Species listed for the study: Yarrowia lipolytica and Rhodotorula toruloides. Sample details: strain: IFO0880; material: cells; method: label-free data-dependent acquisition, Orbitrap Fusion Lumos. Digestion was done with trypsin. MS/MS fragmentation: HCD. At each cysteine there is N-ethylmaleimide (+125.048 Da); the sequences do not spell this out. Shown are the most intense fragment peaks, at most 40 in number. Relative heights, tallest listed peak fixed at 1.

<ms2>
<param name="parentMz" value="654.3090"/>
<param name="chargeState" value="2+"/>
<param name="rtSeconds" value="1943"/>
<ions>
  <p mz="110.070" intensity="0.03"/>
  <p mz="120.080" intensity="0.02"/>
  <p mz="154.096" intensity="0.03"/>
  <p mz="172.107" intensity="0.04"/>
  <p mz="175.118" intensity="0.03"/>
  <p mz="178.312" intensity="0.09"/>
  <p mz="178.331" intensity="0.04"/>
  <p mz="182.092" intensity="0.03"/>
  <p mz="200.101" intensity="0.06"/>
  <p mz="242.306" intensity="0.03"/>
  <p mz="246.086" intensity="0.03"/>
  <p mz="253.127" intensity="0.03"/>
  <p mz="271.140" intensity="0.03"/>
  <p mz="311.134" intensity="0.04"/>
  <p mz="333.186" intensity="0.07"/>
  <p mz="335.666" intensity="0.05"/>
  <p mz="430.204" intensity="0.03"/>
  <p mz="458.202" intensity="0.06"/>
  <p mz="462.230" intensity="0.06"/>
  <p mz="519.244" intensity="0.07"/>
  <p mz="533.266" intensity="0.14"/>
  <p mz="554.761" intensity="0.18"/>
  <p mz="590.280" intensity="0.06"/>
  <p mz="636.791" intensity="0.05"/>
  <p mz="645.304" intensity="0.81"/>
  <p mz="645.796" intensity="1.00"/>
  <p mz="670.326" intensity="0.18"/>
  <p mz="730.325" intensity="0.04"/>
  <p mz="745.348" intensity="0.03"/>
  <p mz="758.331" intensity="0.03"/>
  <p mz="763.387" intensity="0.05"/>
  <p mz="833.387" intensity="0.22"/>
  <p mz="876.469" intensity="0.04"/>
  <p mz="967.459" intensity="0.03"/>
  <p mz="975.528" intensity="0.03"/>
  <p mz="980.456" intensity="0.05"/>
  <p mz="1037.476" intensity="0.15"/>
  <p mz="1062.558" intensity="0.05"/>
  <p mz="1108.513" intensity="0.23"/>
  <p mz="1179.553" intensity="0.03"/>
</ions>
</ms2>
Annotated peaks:
175.118: y1
333.186: y3
462.230: y4
533.266: y5
670.326: y6
335.666: y6(2+)
833.387: y7
980.456: y8
1037.476: y9
519.244: y9(2+)
1108.513: y10
554.761: y10(2+)
1179.553: y11
590.280: y11(2+)
200.101: b2
271.140: b3
182.092: b2-H2O
253.127: b3-H2O
311.134: b4-NH3
458.202: b5-NH3
758.331: b7-NH3
172.107: a2
645.304: parent-H2O(2+)
645.796: parent-NH3(2+)
110.070: immonium H
120.080: immonium F
Peptide candidates:
1) QAAGFYHAEGTR (prob. 99%)
Formula: C57H82N18O18
Calculated mass: 1306.6054 Da
Share of listed intensity explained: 87%
Bonds covered: 10 of 11
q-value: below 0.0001